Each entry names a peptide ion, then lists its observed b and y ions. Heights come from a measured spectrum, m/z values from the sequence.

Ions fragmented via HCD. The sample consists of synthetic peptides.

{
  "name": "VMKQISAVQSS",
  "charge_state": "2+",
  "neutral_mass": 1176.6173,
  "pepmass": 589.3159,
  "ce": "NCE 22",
  "peakList": [[857.49, 100, "b8"], [321.14, 92, "y3"], [193.08, 88, "y2"], [600.35, 83, "b5"], [493.28, 75, "b9^2"], [985.55, 67, "b9"], [536.79, 63, "b10^2"], [578.28, 52, "y6"], [758.42, 51, "b7"], [947.52, 45, "y9"], [231.12, 25, "b2"], [420.21, 25, "y4"], [687.39, 23, "b6"], [487.27, 20, "b4"], [429.25, 18, "b8^2"], [491.25, 15, "y5"], [106.05, 11, "y1"], [359.21, 9, "b3"], [379.72, 7, "b7^2"], [819.42, 7, "y8"], [539.78, 6, "y10^2"], [691.36, 5, "y7"], [1078.56, 5, "y10"]]
}

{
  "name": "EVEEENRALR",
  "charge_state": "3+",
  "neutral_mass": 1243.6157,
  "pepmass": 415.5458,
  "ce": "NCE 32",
  "peakList": [[508.76, 100, "y8^2"], [444.24, 51, "y7^2"], [315.20, 33, "y5^2"], [379.72, 29, "y6^2"], [175.12, 19, "y1"], [359.24, 9, "y3"], [558.29, 8, "y9^2"], [288.20, 5, "y2"], [258.17, 3, "y4^2"], [229.12, 2, "b2"]]
}

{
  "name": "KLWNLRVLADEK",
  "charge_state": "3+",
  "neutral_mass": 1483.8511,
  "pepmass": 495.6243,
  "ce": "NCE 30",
  "peakList": [[605.36, 100, "b10^2"], [678.89, 90, "y11^2"], [622.34, 83, "y10^2"], [276.16, 76, "y2"], [147.11, 23, "y1"], [669.88, 14, "b11^2"], [242.19, 9, "b2"], [462.22, 8, "y4"], [529.30, 8, "y9^2"], [512.33, 6, "b8^2"], [391.18, 4, "y3"], [547.85, 4, "b9^2"], [1057.60, 4, "y9"], [406.25, 3, "b6^2"], [455.78, 3, "b7^2"], [472.28, 3, "y8^2"], [575.30, 3, "y5"], [428.27, 2, "b3"], [674.37, 2, "y6"]]
}

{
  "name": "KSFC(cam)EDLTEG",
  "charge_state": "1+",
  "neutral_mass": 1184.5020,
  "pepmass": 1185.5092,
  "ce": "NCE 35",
  "peakList": [[767.30, 100, "b6"], [652.28, 43, "b5"], [880.39, 41, "b7"], [981.43, 20, "b8"], [523.23, 15, "b4"], [363.20, 14, "b3"], [1110.48, 13, "b9"], [216.13, 6, "b2"], [823.31, 5, "y7"], [306.13, 4, "y3"], [205.08, 2, "y2"]]
}

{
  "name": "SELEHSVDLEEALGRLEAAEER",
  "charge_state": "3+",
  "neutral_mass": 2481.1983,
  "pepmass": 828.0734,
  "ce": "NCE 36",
  "peakList": [[943.98, 100, "y17^2"], [793.41, 48, "y14^2"], [217.08, 43, "b2"], [1012.51, 41, "y18^2"], [900.46, 38, "y16^2"], [304.16, 36, "y2"], [850.93, 34, "y15^2"], [175.12, 25, "y1"], [1077.03, 17, "y19^2"], [607.83, 16, "y11^2"], [672.35, 16, "y12^2"], [330.17, 11, "b3"], [575.28, 10, "y5"], [596.27, 9, "b5"], [736.87, 7, "y13^2"], [683.30, 6, "b6"], [817.41, 6, "y7"], [897.39, 5, "b8"], [1133.57, 5, "y20^2"], [704.32, 4, "y6"], [459.21, 3, "b4"], [504.24, 3, "y4"], [515.77, 3, "y9^2"], [433.20, 2, "y3"], [572.31, 2, "y10^2"], [1010.48, 2, "b9"], [288.14, 1, "y5^2"]]
}

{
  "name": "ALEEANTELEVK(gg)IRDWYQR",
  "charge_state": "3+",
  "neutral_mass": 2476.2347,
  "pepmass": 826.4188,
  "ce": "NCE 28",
  "peakList": [[1147.06, 100, "y17^2"], [1018.02, 98, "y15^2"], [982.50, 93, "y14^2"], [1082.54, 88, "y16^2"], [925.48, 54, "y13^2"], [185.13, 43, "b2"], [874.96, 39, "y12^2"], [810.44, 34, "y11^2"], [753.89, 18, "y10^2"], [314.17, 16, "b3"], [652.32, 13, "y4"], [443.21, 11, "b4"], [689.37, 11, "y9^2"], [514.25, 7, "b5"], [639.84, 6, "y8^2"], [175.12, 2, "y1"], [462.23, 2, "y6^2"], [628.29, 2, "b6"]]
}

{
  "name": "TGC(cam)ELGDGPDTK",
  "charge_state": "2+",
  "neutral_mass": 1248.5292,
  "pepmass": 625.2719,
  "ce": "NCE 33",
  "peakList": [[689.31, 100, "y7"], [517.26, 71, "y5"], [802.39, 56, "y8"], [248.16, 39, "y2"], [319.11, 35, "b3"], [931.44, 28, "y9"], [448.15, 24, "b4"], [159.08, 17, "b2"], [632.29, 15, "y6"], [460.24, 12, "y4"], [546.24, 11, "y10^2"], [147.11, 8, "y1"], [561.23, 7, "b5"], [1091.47, 6, "y10"], [1148.49, 4, "y11"], [363.19, 3, "y3"], [733.28, 2, "b7"], [618.26, 1, "b6"]]
}

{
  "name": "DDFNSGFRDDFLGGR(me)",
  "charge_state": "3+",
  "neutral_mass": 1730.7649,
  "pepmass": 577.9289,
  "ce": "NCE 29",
  "peakList": [[677.83, 100, "y12^2"], [620.81, 74, "y11^2"], [751.36, 59, "y13^2"], [577.29, 44, "y10^2"], [231.06, 23, "b2"], [303.18, 22, "y3"], [416.26, 14, "y4"], [563.33, 11, "y5"], [475.25, 7, "y8^2"], [548.78, 7, "y9^2"], [378.13, 5, "b3"], [189.13, 4, "y1"], [579.20, 3, "b5"], [793.38, 3, "y7"], [808.88, 3, "y14^2"], [939.40, 3, "b8"], [208.63, 2, "y4^2"], [1169.45, 2, "b10"], [1316.52, 2, "b11"], [492.17, 1, "b4"]]
}

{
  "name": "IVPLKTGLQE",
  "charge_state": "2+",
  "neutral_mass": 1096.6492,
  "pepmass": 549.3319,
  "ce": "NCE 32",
  "peakList": [[443.26, 100, "y8^2"], [885.50, 77, "y8"], [675.37, 31, "y6"], [213.16, 21, "b2"], [788.45, 20, "y7"], [148.06, 10, "y1"], [547.27, 7, "y5"], [276.12, 6, "y2"]]
}

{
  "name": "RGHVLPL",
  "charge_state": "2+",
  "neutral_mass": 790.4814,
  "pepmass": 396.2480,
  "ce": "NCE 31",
  "peakList": [[229.15, 100, "y2"], [563.34, 44, "b5"], [450.26, 37, "b4"], [351.19, 28, "b3"], [225.63, 4, "b4^2"], [132.10, 1, "y1"], [214.13, 1, "b2"], [282.17, 1, "b5^2"], [342.24, 1, "y3"]]
}

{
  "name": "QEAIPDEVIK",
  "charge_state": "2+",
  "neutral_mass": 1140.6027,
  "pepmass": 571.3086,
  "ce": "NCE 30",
  "peakList": [[700.39, 100, "y6"], [884.51, 19, "y8"], [147.11, 13, "y1"], [258.11, 11, "b2"], [329.15, 11, "b3"], [350.70, 10, "y6^2"], [488.31, 9, "y4"], [260.20, 7, "y2"], [813.47, 7, "y7"], [359.27, 3, "y3"], [603.33, 3, "y5"], [1013.55, 2, "y9"]]
}

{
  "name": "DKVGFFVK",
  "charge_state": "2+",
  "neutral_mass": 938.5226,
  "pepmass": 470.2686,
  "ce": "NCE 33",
  "peakList": [[696.41, 100, "y6"], [597.34, 92, "y5"], [147.11, 61, "y1"], [244.13, 39, "b2"], [246.18, 38, "y2"], [343.20, 25, "b3"], [393.25, 24, "y3"], [412.76, 15, "y7^2"], [694.36, 13, "b6"], [547.29, 10, "b5"], [540.32, 9, "y4"], [400.22, 3, "b4"], [793.42, 3, "b7"]]
}

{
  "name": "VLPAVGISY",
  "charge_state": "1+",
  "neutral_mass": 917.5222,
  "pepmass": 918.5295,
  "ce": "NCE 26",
  "peakList": [[706.38, 100, "y7"], [650.42, 47, "b7"], [537.34, 46, "b6"], [480.32, 24, "b5"], [381.25, 16, "b4"], [538.29, 14, "y5"], [737.46, 12, "b8"], [269.11, 4, "y2"], [310.21, 3, "b3"], [213.16, 2, "b2"], [439.22, 2, "y4"], [819.46, 2, "y8"]]
}

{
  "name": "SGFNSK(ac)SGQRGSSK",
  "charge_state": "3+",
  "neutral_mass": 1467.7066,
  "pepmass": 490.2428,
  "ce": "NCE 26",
  "peakList": [[589.30, 100, "y11^2"], [532.28, 50, "y10^2"], [662.83, 37, "y12^2"], [691.34, 22, "y13^2"], [488.76, 17, "y9^2"], [145.06, 10, "b2"], [403.71, 10, "y8^2"], [292.13, 7, "b3"], [806.41, 4, "y8"], [360.19, 3, "y7^2"], [406.17, 3, "b4"], [147.11, 2, "y1"], [719.38, 2, "y7"]]
}